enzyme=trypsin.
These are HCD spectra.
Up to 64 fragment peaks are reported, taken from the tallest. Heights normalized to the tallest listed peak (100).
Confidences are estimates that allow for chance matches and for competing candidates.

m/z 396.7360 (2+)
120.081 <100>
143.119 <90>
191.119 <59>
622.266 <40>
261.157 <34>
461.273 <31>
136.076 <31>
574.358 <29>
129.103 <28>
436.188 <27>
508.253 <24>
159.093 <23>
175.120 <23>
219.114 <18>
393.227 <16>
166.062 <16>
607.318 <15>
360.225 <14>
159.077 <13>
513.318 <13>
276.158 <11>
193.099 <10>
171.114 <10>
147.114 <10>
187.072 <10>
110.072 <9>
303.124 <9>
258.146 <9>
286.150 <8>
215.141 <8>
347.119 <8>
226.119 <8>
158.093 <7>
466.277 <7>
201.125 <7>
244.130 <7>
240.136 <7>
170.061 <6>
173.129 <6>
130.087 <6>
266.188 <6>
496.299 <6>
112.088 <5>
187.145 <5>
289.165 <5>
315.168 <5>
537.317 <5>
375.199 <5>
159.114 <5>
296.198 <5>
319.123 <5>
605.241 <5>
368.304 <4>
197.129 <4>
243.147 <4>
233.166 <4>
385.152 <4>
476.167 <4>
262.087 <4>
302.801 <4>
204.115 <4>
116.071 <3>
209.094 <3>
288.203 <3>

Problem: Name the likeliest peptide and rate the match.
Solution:
1. AFITVNK, 99%

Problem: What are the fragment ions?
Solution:
m/z 147.114: y1
m/z 261.157: y2
m/z 360.225: y3
m/z 461.273: y4
m/z 574.358: y5
m/z 219.114: b2
m/z 129.103: y1-H2O
m/z 130.087: y1-NH3
m/z 243.147: y2-H2O
m/z 244.130: y2-NH3
m/z 191.119: a2
m/z 315.168: TVN internal
m/z 120.081: Imm-F

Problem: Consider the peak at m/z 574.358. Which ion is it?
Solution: The peak at m/z 574.358 is assigned to y5, which represents the last 5 residues (ITVNK), charge 1+.